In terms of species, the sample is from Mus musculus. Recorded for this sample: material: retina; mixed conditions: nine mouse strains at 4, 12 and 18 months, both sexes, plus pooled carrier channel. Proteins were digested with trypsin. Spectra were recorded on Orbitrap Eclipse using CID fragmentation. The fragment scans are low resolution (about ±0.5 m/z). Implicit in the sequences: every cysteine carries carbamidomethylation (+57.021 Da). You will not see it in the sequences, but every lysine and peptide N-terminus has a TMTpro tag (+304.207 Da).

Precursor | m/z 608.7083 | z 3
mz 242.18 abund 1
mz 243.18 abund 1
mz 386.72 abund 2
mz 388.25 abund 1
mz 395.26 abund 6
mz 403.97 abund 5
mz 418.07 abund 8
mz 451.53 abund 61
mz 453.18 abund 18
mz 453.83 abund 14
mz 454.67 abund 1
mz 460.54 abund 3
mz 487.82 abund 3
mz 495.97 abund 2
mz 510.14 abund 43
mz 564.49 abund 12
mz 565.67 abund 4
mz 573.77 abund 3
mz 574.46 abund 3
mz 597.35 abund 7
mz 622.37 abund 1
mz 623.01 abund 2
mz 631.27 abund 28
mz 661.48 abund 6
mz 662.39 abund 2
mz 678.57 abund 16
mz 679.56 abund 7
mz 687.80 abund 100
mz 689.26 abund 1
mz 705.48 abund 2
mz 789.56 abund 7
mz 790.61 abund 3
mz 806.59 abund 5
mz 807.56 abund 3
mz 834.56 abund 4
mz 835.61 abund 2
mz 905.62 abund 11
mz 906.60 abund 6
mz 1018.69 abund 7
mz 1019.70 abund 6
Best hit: LSTVEALQNLK
Estimated confidence: 99%
Modified residues: only the fixed ones
Calculated mass: 1823.1013 Da
Precursor error: +0.9 ppm
Explained intensity: 89%
Cleavages seen: 7 of 10
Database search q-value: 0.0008
Protein match: Acidic leucine-rich nuclear phosphoprotein 32 family member E (Anp32e, P97822)
Position in protein: 103-113
Organism: Mus musculus
Precursor neutral mass: 1823.103 Da
Fragment matches: b10²⁺ 687.80 | y1 451.53 | b7²⁺ 510.14 | b9²⁺ 631.27 | b6²⁺ 453.18 | y3 678.57 | y2 564.49 | b6 905.62 | b5²⁺ 418.07 | b7 1018.69 | y4-NH3 789.56 | y3 iso1 679.56 | b6 iso1 906.60 | y3-NH3 661.48 | b7 iso1 1019.70 | y4²⁺ 403.97 | y4 806.59 | b5 834.56 | y2 iso1 565.67 | y4-NH3 iso1 790.61 | y5²⁺ 460.54 | y4 iso1 807.56 | y6²⁺ 495.97 | b5 iso1 835.61 | y3-NH3 iso1 662.39 | b4 705.48